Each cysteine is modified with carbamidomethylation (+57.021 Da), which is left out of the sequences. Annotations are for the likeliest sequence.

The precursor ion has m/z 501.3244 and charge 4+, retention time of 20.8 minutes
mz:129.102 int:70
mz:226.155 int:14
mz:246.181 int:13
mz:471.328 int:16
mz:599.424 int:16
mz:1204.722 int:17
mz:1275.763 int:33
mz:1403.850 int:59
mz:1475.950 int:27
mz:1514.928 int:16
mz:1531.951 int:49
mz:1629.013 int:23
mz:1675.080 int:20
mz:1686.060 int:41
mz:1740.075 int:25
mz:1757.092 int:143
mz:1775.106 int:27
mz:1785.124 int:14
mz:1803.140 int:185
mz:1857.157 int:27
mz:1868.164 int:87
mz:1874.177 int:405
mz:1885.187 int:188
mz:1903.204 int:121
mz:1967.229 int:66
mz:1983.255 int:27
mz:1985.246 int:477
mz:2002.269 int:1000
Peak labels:
mz,ion
246.181,y2 +KV
471.328,y4 +PK
599.424,y5 +K
1475.950,y14
1675.080,y16 +AK
1803.140,y18 +GA
1874.177,y19 +A
1204.722,b13
1275.763,b14 +A
1403.850,b15 +K
1531.951,b16 +K
1629.013,b17 +P
1757.092,b18 +K
1885.187,b19 +K
1857.157,y19-NH3
1514.928,b16-NH3
1740.075,b18-NH3
1868.164,b19-NH3
2002.269,prec
226.155,internal KP
Suggested sequence: KAGAAKPRKPAGAAKKPKKV
Probability: 99%
Modified residues: none | Molecular formula: C90H164N30O21 | Calculated mass: 2001.2687 Da | Mass error: -0.1 ppm | Intensity explained: 74% | Protein match: Histone H1.3 (H1-3, P16402) | Species: Homo sapiens | Measured neutral mass: 2001.268 Da

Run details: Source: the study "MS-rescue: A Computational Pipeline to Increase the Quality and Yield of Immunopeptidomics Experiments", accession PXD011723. The sample originates from Homo sapiens. Sample conditions: strain: Jurkat; material: cells; health: T-cell acute lymphoblastic leukemia; treatment: lysis with sodium deoxycholate; dose: 0.25% (w/v); extract: HLA class I immunoprecipitation (W6/32); fraction: pooled odd fractions. No digest: the peptides were measured without adding a protease. The mass spectrometer was Orbitrap Fusion Lumos.